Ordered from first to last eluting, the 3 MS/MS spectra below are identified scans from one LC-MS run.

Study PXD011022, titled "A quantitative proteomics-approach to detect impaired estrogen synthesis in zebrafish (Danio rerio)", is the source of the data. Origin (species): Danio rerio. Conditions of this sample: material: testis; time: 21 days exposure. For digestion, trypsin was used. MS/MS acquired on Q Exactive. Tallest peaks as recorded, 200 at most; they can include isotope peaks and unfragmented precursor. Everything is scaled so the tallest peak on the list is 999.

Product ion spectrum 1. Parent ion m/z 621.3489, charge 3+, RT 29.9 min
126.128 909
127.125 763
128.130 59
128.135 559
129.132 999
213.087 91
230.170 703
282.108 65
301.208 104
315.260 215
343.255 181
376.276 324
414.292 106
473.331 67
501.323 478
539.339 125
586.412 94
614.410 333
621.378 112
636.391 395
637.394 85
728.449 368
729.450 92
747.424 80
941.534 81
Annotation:
y1 +K[+229.1629]: 376.28
y2 +Y: 539.34
y3 +P: 636.39
b1 +[+229.1629]-A: 301.21
b2 +I: 414.29
b3 +S: 501.32
b4 +I: 614.41
b5 +N: 728.45
y4-NH3: 747.42
a3: 473.33
a4: 586.41
int. PD: 213.09
intact tag: 230.17
reporter: 126.13
reporter: 127.13
reporter: 128.13
reporter: 128.14
reporter: 129.13
y3 13C: 637.39
b5 13C: 729.45
Candidate peptides:
1) [+229.1629]-AISINPDSAQPYK[+229.1629], firm, 99%
Matched intensity: 91% | Bond coverage: 8 of 12 | Measured neutral mass: 1861.025 Da

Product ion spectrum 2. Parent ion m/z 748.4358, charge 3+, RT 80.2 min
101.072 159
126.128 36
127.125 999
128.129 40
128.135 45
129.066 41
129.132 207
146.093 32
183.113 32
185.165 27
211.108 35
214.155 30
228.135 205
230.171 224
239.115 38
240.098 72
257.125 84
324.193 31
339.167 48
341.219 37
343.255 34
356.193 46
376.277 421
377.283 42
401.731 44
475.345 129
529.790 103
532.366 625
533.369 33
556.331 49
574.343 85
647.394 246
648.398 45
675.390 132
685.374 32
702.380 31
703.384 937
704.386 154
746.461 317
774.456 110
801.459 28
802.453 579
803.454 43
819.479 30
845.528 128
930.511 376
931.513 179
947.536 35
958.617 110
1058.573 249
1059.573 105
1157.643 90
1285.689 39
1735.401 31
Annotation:
y1 +K[+229.1629]: 376.28
y2 +V: 475.35
y3 +G: 532.37
y4 +D: 647.39
y5 +V: 746.46
y6 +V: 845.53
y7 +L: 958.62
b1 +[+229.1629]-L: 343.26
b4 +GSS: 574.34
b5 +E: 703.38
b6 +V: 802.45
b7 +Q: 930.51
b8 +Q: 1058.57
b9 +V: 1157.64
b10 +Q: 1285.69
b4-H2O: 556.33
b5-H2O: 685.37
a5: 675.39
a6: 774.46
int. VQ: 228.14
int. QQ: 257.13
int. VQL: 341.22
int. VQQ: 356.19
Imm-Q: 101.07
intact tag: 230.17
reporter: 126.13
reporter: 127.13
reporter: 128.13
reporter: 128.14
reporter: 129.13
y1 13C: 377.28
y3 13C: 533.37
y4 13C: 648.40
b5 13C: 704.39
b6 13C: 803.45
b7 13C: 931.51
b8 13C: 1059.57
Candidate peptides:
1) [+229.1629]-LGSSEVQQVQLVVDGVK[+229.1629], firm, 99%
Matched intensity: 91% | Bond coverage: 14 of 16 | Measured neutral mass: 2242.286 Da

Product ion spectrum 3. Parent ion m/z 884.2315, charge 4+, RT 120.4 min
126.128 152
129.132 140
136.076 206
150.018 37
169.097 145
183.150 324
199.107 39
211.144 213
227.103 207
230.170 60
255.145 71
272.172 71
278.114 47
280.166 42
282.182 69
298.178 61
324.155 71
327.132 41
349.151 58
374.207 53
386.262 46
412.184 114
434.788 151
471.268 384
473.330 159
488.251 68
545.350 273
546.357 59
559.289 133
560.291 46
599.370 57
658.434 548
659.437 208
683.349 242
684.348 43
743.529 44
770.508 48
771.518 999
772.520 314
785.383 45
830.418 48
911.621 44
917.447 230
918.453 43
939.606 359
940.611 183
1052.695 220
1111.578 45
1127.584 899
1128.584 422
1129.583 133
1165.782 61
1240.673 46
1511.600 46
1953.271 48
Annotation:
y2 +PR: 272.17
y4 +AQ: 471.27
y6 +PD: 683.35
y7 +F: 830.42
y8 +S: 917.45
y10 +PL: 1127.58
y11 +I: 1240.67
b3 +[+229.1629]-TIT: 545.35
b4 +I: 658.43
b5 +L: 771.52
b7 +PA: 939.61
b8 +L: 1052.70
b9 +I: 1165.78
y2-NH3: 255.15
int. PA: 169.10
int. LP-CO: 183.15
int. EP-CO: 199.11
int. LP: 211.14
int. EP: 227.10
int. YN: 278.11
int. PLS-H2O: 280.17
int. LPA: 282.18
int. PLS: 298.18
int. PEP: 324.16
int. YNA: 349.15
int. PIY: 374.21
int. PDAQ: 412.18
int. PIYN: 488.25
int. PIYNA: 559.29
Imm-Y: 136.08
intact tag: 230.17
reporter: 126.13
reporter: 129.13
b3 13C: 546.36
int. PIYNA 13C: 560.29
b4 13C: 659.44
y6 13C: 684.35
b5 13C: 772.52
y8 13C: 918.45
b7 13C: 940.61
y10 13C: 1128.58
y10 13C2: 1129.58
Candidate peptides:
1) [+229.1629]-TITILPALIQSEPEPIYNAIPLSFPDAQPR, good, 90%
Matched intensity: 91% | Bond coverage: 13 of 29 | Measured neutral mass: 3532.897 Da